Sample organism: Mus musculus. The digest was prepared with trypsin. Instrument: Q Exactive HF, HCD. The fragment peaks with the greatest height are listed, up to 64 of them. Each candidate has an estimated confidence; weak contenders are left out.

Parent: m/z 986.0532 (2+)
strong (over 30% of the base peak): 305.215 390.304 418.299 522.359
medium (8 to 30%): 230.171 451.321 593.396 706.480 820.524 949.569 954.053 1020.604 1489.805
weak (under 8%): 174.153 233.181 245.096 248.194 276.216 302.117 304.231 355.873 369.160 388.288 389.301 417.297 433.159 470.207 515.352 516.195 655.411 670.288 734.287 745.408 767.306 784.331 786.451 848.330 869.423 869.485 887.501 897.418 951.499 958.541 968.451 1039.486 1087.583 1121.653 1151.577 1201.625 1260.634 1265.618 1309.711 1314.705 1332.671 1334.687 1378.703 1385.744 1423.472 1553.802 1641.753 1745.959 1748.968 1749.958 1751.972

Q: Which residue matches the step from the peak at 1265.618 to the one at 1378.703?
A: The spacing comes out at 113.085. That corresponds to leucine or isoleucine (L/I), residue mass 113.084.

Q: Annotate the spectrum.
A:
* 418.299 = b1
* 390.304 = a1
* 522.359 = y2
* 305.215 = cleaved tag
* 1489.805 = y12-CH4SO
* 593.396 = y3
* 451.321 = y1
* 954.053 = prec-CH4SO++
* 820.524 = y5
* 1020.604 = y7
* 706.480 = y4
* 949.569 = y6
* 1121.653 = y8
* 1201.625 = b9-CH4SO
* 1314.705 = b10-CH4SO
* 1385.744 = b11-CH4SO
* 1087.583 = b8-CH4SO
* 1553.802 = y12
* 1309.711 = y10
* 245.096 = int. PM[Oxidation]
* 786.451 = b5-CH4SO
* 302.117 = int. PM[Oxidation]G
* 958.541 = b7-CH4SO
* 887.501 = b6-CH4SO
* 433.159 = int. PM[Oxidation]GM
* 515.352 = b2
* 951.499 = b6
* 655.411 = b4-CH4SO
* 1265.618 = b9
* 1151.577 = b8
* 1378.703 = b10

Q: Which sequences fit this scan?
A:
1. [TMTpro]-LPM[Oxidation]GMTAENLAAK[TMTpro] (0.95)
2. [TMTpro]-LPMGM[Oxidation]TAENLAAK[TMTpro] (0.05)

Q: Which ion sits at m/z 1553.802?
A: m/z 1553.802 represents y12, namely the last 12 residues (PMGMTAENLAAK), charge 1+.

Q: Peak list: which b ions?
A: b1, b2, b6, b8, b9 and b10.

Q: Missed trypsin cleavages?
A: No, none.